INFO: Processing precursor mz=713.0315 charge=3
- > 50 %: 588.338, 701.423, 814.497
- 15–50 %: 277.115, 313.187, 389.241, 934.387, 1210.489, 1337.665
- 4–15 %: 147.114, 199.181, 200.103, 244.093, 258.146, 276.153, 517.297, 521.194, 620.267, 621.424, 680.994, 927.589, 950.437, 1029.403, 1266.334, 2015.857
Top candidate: YNENVDQAFELLIAQIEK
Assignment confidence: 0.99
Formula: C96H149N23O32 | Calculated mass: 2136.0739 Da | Error: -0.6 ppm | Intensity explained: 79% | Stretches of unproven order: Y1-N4, D6-A8, F9-E10
What each peak is:
147.11	y1
200.10	internal QA
244.09	internal NE
258.15	y2-18
276.15	y2
313.19	internal IAQ
389.24	y3
517.30	y4
521.19	b4
588.34	y5
620.27	b5
701.42	y6
814.50	y7
927.59	y8
934.39	b8
1210.49	b10

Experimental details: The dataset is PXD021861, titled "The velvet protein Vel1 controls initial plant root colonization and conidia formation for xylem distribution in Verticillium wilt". Sample species: Verticillium dahliae JR2. Recorded for this sample: strain: JR2; material: mycelium; medium: potato dextrose medium; time: 72 h growth; extract: GFP-Trap affinity pull-down. The digest was prepared with trypsin. The instrument in this experiment was Q Exactive HF. Multiply charged fragments may be listed at their singly charged m/z, since the data were charge-deconvoluted.